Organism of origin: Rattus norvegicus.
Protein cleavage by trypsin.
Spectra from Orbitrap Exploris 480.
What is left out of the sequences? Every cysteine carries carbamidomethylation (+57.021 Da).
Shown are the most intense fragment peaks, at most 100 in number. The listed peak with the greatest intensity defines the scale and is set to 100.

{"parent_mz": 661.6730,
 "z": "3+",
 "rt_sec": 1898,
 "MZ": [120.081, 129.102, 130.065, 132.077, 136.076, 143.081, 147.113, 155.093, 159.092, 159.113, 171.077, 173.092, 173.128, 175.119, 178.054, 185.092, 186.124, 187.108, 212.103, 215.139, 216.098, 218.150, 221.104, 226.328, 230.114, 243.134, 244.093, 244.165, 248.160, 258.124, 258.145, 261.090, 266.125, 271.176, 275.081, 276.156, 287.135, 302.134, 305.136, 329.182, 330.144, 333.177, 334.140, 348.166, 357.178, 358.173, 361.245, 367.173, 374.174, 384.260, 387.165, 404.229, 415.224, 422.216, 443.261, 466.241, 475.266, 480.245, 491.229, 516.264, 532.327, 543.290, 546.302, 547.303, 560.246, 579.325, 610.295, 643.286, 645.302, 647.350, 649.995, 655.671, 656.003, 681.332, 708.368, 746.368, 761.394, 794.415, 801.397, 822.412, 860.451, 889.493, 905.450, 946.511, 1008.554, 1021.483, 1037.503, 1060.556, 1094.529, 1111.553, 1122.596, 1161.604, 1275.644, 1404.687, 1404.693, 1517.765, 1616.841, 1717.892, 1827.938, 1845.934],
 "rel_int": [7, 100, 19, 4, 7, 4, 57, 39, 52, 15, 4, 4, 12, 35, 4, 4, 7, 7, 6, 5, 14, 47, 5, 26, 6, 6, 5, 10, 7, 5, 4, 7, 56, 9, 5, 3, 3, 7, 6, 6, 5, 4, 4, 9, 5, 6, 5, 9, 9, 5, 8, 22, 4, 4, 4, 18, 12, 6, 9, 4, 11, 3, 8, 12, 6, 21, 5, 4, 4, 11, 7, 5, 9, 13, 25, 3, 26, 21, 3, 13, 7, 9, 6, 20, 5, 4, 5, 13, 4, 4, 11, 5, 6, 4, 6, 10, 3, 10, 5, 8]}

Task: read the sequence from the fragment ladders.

Precursor m/z = 661.6730, charge = 3+, neutral mass = 1981.997 Da.

y-ion series, C-terminus onward, starting at 19.018 (water plus a proton):
y1 147.113: +128.095 = K
y2 218.150: +71.037 = A
y3 404.229: +186.079 = W
y4 475.266: +71.037 = A
y5 546.302: +71.036 = A
y6 647.350: +101.048 = T
y7 761.394: +114.044 = N
y8 889.493: +128.099 = K
y9 946.511: +57.018 = G
y10 1060.556: +114.045 = N
y11 1161.604: +101.048 = T
y12 1275.644: +114.040 = N
y13 1404.687: +129.043 = E
y14 1517.765: +113.078 = L/I
y15 1616.841: +99.076 = V
y16 1717.892: +101.051 = T
y17 1845.934: +128.042 = Q
From the last y ion to the intact peptide (MH+): 137.07 = H

b series | from N-terminus | start H+ (1.007):
b2 266.125: +265.118 = a mass that would fit H + Q
b3 367.173: +101.048 = T
b4 466.241: +99.068 = V
b5 579.325: +113.084 = L/I
b6 708.368: +129.043 = E
b7 822.412: +114.044 = N
b9 1037.503: +215.091 = a mass that would fit N + T, or Q + S
b10 1094.529: +57.026 = G

HQTVLENTNGKNTAAWAK, calculated mass 1981.997 Da, is the peptide that was matched. The mass differences alone cannot distinguish L from I.

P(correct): 99%
Peak identities:
- 147.113: y1
- 218.150: y2
- 404.229: y3
- 475.266: y4
- 546.302: y5
- 647.350: y6
- 761.394: y7
- 889.493: y8
- 946.511: y9
- 1060.556: y10
- 1161.604: y11
- 1275.644: y12
- 1404.687: y13
- 1517.765: y14
- 1616.841: y15
- 1717.892: y16
- 1845.934: y17
- 266.125: b2
- 367.173: b3
- 466.241: b4
- 579.325: b5
- 708.368: b6
- 822.412: b7
- 1037.503: b9
- 1094.529: b10
- 129.102: y1-H2O
- 1827.938: y17-H2O
- 905.450: b8-H2O
- 746.368: b14-NH3^2
- 655.671: prec-H2O^3
- 656.003: prec-NH3^3
- 143.081: int. AA
- 173.092: int. TA
- 186.124: int. GK
- 212.103: int. QT-H2O
- 215.139: int. LE-CO
- 216.098: int. NT
- 230.114: int. QT
- 243.134: int. LE
- 244.093: int. EN
- 258.124: int. AW
- 287.135: int. NTA
- 329.182: int. QTV
- 330.144: int. NTN
- 357.178: int. LEN
- 358.173: int. NTAA
- 387.165: int. NTNG
- 159.092: W immonium
Likely interfering peptide: AKNTIIATGGYGR, charge 2, m/z 661.37; its peaks: y1 175.119, y6 610.295, y7 681.332, y8 794.415, y10 1008.554, y11 1122.596